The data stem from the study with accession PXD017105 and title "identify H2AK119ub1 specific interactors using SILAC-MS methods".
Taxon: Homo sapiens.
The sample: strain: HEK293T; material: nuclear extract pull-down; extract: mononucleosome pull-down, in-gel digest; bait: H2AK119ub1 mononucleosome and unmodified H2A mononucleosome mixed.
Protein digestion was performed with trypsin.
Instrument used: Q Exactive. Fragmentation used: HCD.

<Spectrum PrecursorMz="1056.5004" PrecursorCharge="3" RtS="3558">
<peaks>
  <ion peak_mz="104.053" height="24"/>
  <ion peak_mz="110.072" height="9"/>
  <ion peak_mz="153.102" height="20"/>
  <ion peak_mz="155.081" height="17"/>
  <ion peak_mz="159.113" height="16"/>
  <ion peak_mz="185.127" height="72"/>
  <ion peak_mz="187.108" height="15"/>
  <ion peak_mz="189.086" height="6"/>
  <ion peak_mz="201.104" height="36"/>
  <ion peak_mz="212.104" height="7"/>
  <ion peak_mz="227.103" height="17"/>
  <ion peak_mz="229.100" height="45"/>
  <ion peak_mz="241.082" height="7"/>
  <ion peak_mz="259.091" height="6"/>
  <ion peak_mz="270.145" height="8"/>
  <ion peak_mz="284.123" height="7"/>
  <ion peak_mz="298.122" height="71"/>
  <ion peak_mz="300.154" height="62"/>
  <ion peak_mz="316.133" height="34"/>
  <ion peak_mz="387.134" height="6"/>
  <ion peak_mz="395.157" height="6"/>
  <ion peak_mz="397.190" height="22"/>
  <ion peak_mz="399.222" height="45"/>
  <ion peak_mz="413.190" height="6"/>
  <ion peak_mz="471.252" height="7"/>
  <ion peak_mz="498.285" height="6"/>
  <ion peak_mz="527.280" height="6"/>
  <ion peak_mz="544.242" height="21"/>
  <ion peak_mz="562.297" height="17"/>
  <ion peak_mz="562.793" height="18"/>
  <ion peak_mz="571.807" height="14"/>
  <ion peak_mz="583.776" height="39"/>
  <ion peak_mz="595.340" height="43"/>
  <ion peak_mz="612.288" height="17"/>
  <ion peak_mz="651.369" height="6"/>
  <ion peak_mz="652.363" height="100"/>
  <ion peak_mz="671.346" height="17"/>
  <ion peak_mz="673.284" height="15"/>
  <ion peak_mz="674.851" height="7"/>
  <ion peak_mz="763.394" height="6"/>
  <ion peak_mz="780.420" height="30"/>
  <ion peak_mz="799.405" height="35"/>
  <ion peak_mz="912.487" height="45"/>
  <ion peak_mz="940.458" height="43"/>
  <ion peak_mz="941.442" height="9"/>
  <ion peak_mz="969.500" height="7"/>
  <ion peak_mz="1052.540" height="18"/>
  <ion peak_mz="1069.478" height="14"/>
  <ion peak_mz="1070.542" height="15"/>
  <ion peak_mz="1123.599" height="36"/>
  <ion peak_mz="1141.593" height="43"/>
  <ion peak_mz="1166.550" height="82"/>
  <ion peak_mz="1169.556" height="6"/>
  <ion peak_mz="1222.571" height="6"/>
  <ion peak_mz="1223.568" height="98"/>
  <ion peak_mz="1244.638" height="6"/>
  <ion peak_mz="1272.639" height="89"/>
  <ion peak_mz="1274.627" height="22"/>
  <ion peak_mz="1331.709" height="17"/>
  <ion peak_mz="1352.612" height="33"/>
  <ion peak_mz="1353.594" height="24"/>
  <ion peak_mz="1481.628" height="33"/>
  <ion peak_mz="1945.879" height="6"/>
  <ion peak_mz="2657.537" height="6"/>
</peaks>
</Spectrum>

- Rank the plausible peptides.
  TSVVFHQLGTAMPMSVEEGPEC[Carbamidomethyl]QGPVVDR[Label:13C(6)15N(4)] (firm)

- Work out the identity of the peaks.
  immonium M = 104.05; immonium H = 110.07; int GP = 155.08; int SV-CO = 159.11; y1+ = 185.13; int SV = 187.11; b2+ = 189.09; int MP-CO = 201.10; int PE = 227.10; int MP = 229.10; int EE-H2O = 241.08; int EE = 259.09; b3-H2O+ = 270.15; int EGP = 284.12; int PMS-H2O = 298.12; y2+ = 300.15; int PMS = 316.13; int PEC[Carbamidomethyl] = 387.13; y3+ = 399.22; int FHQ = 413.19; y4+ = 498.29; b10-NH3++ = 527.28; int PMSVE = 544.24; b11-H2O++ = 562.30; b11-NH3++ = 562.79; y10++ = 583.78; y5+ = 595.34; y11++ = 612.29; y6+ = 652.36; b6+ = 671.35; int PMSVEE = 673.28; y7-NH3+ = 763.39; y7+ = 780.42; b7+ = 799.41; b8+ = 912.49; y8+ = 940.46; b9+ = 969.50; b10-H2O+ = 1052.54; y9+ = 1069.48; b10+ = 1070.54; b11-H2O+ = 1123.60; b11+ = 1141.59; y10+ = 1166.55; y11+ = 1223.57; a12+ = 1244.64; b12+ = 1272.64; y12+ = 1352.61; y13+ = 1481.63

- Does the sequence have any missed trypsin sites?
  None were missed.

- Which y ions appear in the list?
  y1, y2, y3, y4, y5, y6, y7, y8, y9, y10, y11, y12 and y13.

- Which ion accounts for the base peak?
  The signal at m/z 652.363 corresponds to y6+, namely the last 6 residues (GPVVDR), charge 1+.

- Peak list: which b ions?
  b2, b6, b7, b8, b9, b10, b11 and b12.